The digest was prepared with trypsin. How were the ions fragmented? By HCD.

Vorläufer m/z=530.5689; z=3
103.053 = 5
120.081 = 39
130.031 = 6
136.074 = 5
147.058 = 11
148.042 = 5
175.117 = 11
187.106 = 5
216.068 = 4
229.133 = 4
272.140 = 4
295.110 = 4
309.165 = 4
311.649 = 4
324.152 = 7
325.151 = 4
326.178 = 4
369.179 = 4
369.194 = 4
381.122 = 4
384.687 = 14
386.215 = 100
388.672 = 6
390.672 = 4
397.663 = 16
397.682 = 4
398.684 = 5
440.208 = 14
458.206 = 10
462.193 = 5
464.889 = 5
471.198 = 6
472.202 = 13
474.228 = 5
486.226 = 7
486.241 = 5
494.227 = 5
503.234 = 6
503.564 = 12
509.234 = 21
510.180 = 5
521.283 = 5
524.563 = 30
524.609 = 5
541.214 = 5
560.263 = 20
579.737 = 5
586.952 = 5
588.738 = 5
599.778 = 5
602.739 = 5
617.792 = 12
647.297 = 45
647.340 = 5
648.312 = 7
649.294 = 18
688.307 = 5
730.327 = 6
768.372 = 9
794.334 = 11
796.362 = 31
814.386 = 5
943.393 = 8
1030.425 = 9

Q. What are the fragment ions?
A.
F immonium	120.081
Y immonium	136.074
y1	175.117
a2	187.106
y2-NH3	272.140
int. FM[+15.9949]	295.110
y5++	324.152
b5++	325.151
y3-NH3	369.194
y3	386.215
y6++	397.663
b6++	398.684
y7-H2O++	462.193
y7++	471.198
b7++	472.202
b4	486.226
p-CH4SO+++	509.234
p-H2O+++	524.563
y4	560.263
b9++	602.739
y5	647.297
b5	649.294
y10++	688.307
y6-CH4SO	730.327
a6	768.372
y6	794.334
b6	796.362
b7	943.393
b8	1030.425

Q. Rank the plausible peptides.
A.
1) DVRDYFM[+15.9949]SC[+71.0371]PNR (confidence 90%)

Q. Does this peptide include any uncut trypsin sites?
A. 1 in total, after R3.

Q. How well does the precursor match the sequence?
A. The theoretical m/z is 530.5660, which gives an error of +5.4 ppm.

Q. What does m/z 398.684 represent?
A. You are looking at b6++ at m/z 398.684, which corresponds to the first 6 residues (DVRDYF), charge 2+.

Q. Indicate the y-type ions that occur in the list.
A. y1, y3, y4, y5, y6, y7 and y10.